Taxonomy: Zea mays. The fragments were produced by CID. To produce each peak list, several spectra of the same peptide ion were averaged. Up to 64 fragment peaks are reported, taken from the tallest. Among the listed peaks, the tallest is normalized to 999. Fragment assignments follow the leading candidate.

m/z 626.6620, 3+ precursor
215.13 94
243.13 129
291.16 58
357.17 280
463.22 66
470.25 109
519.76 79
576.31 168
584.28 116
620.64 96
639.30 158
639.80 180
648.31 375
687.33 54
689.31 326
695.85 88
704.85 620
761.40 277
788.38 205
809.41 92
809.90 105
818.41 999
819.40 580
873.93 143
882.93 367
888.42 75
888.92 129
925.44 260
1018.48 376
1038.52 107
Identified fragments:
| m/z | ion |
|---|---|
| 291.16 | y3 |
| 689.31 | y7 |
| 788.38 | y8 |
| 925.44 | y9 |
| 463.22 | y9²⁺ |
| 1038.52 | y10 |
| 519.76 | y10²⁺ |
| 584.28 | y11²⁺ |
| 648.31 | y12²⁺ |
| 704.85 | y13²⁺ |
| 761.40 | y14²⁺ |
| 818.41 | y15²⁺ |
| 882.93 | y16²⁺ |
| 243.13 | b2 |
| 357.17 | b3 |
| 470.25 | b4 |
| 639.30 | y12-H2O²⁺ |
| 639.80 | y12-NH3²⁺ |
| 695.85 | y13-H2O²⁺ |
| 809.41 | y15-H2O²⁺ |
| 809.90 | y15-NH3²⁺ |
| 873.93 | y16-H2O²⁺ |
| 215.13 | a2 |
| 620.64 | precursor-H2O³⁺ |
Rank 1: LENLLQELHVSSSHSGK
Conf.: almost certain
Formula: C80H132N24O28 | Calculated monoisotopic mass: 1876.9643 Da | Explained intensity: 79% | Cleavages seen: 11 of 16